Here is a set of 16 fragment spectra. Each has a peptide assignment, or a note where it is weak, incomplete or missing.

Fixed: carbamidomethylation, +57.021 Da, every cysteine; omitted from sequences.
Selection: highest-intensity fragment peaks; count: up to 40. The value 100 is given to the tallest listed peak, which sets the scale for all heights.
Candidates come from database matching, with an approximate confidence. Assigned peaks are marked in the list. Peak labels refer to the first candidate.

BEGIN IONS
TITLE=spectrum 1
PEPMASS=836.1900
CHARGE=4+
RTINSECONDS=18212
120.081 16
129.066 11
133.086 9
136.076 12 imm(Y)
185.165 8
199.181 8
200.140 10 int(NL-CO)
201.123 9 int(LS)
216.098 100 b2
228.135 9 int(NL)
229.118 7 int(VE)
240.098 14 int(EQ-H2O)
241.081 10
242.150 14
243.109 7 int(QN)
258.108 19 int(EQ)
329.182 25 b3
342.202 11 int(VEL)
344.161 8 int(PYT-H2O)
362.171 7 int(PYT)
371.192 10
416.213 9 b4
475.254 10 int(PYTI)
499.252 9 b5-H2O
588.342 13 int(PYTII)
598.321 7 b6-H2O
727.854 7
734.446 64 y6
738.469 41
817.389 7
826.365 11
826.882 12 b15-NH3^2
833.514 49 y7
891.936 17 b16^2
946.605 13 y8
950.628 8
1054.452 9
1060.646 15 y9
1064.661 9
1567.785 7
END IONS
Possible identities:
#1 TNLSTVSDCVHQVVELLQ[Deamidated]EQNIVPYTIIK, 0.45
#2 TNLSTVSDCVHQVVELLQEQ[Deamidated]NIVPYTIIK, 0.25
#3 TNLSTVSDCVHQVVELLQEQNIVPYTIIK via the M+1 peak, 0.10

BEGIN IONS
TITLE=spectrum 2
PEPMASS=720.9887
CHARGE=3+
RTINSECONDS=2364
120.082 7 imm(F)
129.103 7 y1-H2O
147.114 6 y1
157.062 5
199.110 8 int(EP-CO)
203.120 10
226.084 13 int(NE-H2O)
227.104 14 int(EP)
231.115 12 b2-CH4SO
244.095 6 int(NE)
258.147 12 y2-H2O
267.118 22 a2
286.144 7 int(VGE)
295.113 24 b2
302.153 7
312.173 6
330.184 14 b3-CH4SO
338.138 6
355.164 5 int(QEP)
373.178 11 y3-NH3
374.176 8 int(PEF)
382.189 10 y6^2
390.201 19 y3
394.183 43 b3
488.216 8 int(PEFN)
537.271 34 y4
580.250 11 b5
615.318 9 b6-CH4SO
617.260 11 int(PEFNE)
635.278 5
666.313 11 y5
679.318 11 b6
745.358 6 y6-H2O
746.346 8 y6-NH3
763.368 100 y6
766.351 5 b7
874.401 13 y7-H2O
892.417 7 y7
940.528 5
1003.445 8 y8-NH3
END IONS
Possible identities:
#1 M[Oxidation]FVGEVSSSSNQEPEFNEK, 0.99

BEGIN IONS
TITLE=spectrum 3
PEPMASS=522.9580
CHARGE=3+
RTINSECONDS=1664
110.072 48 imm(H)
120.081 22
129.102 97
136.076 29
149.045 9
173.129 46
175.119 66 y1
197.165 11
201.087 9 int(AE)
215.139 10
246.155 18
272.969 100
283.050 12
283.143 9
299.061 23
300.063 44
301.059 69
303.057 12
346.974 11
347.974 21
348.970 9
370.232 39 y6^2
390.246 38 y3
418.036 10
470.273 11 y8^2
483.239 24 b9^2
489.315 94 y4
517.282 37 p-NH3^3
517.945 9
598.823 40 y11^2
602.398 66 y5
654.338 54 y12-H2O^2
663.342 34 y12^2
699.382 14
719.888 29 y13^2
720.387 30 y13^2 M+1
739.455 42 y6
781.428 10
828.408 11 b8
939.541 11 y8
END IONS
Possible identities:
#1 KLEGAEAEHLVSKR, 0.99

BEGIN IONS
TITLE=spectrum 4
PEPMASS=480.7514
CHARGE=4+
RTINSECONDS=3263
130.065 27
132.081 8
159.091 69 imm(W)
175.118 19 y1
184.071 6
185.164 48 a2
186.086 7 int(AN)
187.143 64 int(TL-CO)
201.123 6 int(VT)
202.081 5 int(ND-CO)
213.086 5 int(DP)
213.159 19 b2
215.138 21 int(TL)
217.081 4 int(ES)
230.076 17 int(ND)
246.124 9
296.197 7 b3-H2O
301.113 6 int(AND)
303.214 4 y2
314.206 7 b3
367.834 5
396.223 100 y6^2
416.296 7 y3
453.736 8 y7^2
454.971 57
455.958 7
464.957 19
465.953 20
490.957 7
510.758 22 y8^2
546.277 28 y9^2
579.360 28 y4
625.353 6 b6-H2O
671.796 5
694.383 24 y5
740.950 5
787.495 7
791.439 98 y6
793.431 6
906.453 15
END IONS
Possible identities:
#1 LVTLESWANDPDYLKR, 0.99

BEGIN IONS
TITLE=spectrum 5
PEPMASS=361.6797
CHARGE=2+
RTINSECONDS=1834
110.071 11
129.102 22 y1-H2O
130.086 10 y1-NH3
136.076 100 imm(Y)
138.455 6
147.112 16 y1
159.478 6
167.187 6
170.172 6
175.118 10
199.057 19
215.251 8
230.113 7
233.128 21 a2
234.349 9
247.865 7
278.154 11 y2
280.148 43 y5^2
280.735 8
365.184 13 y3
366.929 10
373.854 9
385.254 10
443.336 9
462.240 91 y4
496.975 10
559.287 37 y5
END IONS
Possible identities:
#1 YPPSMK, 0.99

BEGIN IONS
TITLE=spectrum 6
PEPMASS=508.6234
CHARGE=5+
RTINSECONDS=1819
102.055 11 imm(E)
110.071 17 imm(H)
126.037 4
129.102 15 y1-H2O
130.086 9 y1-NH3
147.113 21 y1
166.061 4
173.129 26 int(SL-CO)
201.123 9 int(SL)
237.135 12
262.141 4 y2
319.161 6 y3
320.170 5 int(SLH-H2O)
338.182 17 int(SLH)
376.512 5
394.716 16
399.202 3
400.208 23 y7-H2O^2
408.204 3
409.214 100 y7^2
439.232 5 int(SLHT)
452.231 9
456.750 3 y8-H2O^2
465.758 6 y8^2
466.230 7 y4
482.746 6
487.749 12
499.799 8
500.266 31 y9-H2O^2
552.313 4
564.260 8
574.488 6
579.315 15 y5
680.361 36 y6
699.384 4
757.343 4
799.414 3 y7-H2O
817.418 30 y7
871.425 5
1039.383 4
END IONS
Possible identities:
#1 [Acetyl]-TCVADESAENCDKSLHTLFGDK, 0.90

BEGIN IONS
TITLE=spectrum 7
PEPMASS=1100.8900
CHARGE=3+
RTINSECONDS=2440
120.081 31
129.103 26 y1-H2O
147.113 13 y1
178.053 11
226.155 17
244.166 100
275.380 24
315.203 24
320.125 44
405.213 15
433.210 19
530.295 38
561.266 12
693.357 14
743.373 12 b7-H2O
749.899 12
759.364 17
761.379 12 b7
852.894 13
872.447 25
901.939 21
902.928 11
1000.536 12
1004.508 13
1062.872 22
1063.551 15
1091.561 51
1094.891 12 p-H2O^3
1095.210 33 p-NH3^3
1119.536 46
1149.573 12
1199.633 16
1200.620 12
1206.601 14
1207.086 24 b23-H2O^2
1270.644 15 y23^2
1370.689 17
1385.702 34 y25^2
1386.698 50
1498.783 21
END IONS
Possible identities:
#1 SRTSVQ[Deamidated]TEDDQLIAGQSARAIMAQLPQEQK, 0.55

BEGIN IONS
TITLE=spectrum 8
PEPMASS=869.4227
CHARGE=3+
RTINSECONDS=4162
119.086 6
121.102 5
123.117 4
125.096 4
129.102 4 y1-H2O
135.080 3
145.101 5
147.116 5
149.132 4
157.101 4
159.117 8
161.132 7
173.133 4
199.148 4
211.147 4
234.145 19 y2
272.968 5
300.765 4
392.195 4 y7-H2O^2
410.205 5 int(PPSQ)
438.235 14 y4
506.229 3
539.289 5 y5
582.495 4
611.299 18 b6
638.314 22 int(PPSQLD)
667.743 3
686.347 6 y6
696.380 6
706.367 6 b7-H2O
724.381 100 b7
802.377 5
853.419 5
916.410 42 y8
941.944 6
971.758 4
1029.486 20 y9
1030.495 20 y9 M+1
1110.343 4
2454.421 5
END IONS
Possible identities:
#1 LMTGHAIPPSQLDSQIDDFTGFSK via the M+1 peak, 0.80
#2 LMTGHAIPPSQ[Deamidated]LDSQIDDFTGFSK, 0.05

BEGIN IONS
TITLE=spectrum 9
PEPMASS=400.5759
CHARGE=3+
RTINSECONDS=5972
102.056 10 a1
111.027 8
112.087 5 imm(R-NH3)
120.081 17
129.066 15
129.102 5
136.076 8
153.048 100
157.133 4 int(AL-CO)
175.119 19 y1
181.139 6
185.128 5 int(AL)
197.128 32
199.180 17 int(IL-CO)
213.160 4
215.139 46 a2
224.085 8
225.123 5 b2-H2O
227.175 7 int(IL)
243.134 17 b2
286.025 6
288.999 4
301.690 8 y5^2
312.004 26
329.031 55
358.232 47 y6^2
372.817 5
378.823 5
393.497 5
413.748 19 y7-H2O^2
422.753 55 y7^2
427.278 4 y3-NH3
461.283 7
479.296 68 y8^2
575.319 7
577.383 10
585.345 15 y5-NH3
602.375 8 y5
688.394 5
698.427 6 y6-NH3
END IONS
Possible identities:
#1 EILELSALRR, 0.99

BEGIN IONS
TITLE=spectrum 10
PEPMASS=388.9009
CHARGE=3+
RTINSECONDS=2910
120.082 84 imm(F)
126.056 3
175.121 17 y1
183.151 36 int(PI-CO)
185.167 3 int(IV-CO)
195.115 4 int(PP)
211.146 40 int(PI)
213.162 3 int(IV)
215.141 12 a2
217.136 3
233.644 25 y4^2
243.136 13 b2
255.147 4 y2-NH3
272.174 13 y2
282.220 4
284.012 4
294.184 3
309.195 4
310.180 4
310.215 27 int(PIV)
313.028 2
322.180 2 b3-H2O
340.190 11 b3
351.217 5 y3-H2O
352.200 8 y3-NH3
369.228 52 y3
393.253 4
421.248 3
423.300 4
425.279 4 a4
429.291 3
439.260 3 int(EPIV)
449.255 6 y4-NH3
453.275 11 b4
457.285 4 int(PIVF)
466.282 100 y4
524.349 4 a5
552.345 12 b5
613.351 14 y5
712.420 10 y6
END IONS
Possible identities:
#1 LEPIVFPPPR, 0.99

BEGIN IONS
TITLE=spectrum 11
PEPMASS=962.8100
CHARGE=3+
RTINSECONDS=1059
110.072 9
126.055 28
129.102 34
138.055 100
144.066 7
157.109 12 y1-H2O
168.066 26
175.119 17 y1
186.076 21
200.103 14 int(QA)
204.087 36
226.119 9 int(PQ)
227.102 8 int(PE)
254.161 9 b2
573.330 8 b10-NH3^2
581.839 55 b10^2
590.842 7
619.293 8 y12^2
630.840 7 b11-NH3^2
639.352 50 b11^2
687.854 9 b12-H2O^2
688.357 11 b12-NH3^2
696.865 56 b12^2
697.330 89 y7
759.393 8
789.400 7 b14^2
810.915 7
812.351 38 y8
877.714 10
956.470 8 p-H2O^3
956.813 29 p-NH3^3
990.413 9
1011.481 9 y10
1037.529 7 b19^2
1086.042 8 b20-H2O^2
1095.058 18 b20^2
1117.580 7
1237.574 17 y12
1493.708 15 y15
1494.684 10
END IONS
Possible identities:
#1 RPLRPQVVTDDDGQAPEAKDGSSFSGR via the M+1 peak, 0.90

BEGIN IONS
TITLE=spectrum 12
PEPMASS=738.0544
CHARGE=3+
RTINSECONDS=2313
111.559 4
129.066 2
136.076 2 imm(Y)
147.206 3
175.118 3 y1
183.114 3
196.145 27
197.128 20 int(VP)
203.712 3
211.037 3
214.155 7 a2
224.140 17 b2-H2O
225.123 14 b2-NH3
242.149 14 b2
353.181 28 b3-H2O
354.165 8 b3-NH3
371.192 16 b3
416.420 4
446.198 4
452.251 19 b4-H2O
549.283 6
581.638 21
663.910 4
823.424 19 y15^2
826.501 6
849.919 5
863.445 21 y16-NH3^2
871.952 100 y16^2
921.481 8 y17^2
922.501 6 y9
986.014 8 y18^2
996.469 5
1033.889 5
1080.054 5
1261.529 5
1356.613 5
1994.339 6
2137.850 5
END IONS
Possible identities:
#1 QLEVPPYGSYRPNVAPATPR, 0.90

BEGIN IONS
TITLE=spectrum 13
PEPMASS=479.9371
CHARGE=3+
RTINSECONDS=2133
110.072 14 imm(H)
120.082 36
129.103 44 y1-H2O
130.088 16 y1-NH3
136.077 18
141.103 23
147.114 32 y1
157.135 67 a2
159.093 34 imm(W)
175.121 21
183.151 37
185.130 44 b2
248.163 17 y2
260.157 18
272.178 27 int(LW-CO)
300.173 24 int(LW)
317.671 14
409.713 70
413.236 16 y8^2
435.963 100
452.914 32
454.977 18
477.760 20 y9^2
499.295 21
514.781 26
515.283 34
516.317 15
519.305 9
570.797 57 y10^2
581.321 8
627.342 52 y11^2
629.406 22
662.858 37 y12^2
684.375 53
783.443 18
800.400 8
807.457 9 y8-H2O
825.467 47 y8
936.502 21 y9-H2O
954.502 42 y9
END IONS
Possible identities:
#1 LALWEGPSKAHTK, 0.99

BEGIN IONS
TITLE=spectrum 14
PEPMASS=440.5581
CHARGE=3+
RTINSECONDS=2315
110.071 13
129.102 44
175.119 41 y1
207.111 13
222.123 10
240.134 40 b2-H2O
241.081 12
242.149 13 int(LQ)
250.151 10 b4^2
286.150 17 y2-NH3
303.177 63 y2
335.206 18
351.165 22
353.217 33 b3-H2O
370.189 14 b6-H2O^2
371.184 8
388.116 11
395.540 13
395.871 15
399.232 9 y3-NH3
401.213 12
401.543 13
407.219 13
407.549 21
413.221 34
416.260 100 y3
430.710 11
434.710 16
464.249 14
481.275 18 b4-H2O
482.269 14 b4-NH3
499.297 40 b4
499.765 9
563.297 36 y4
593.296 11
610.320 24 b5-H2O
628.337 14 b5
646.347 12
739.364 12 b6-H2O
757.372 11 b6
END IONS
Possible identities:
#1 EKLQEEM[Oxidation]LQR, 0.90

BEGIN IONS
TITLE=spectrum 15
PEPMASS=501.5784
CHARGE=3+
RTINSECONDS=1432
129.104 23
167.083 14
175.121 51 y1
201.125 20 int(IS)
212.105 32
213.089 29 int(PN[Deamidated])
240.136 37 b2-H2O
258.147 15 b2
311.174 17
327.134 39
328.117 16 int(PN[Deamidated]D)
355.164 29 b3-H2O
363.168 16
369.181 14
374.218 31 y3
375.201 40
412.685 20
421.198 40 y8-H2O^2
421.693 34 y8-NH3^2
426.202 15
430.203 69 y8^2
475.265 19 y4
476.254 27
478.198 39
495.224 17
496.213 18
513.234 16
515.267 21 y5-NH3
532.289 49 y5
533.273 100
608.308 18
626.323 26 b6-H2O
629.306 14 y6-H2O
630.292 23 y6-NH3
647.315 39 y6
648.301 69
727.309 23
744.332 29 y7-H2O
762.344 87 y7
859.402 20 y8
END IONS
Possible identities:
#1 EKDISAPN[Deamidated]DGTAQR, 0.85
#2 EKDISAPNDGTAQ[Deamidated]R, 0.15

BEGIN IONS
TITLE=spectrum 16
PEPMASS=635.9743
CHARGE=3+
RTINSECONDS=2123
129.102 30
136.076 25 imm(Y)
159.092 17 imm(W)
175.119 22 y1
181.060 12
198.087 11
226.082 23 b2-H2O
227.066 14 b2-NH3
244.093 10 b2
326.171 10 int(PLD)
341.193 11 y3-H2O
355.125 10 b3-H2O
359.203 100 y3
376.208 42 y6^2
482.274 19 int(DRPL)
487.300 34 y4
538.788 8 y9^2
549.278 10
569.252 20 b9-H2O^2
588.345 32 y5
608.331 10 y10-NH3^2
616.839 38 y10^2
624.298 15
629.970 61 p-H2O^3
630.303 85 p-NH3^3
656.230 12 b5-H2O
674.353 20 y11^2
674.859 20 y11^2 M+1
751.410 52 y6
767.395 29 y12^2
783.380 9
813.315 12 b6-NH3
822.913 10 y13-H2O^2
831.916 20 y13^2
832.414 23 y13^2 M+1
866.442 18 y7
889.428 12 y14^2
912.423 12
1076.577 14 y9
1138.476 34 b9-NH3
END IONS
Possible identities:
#1 QDEWDRPLDYTKPSR, 0.99

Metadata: Source organism: Homo sapiens. The digesting enzyme was trypsin. Fragmented by HCD.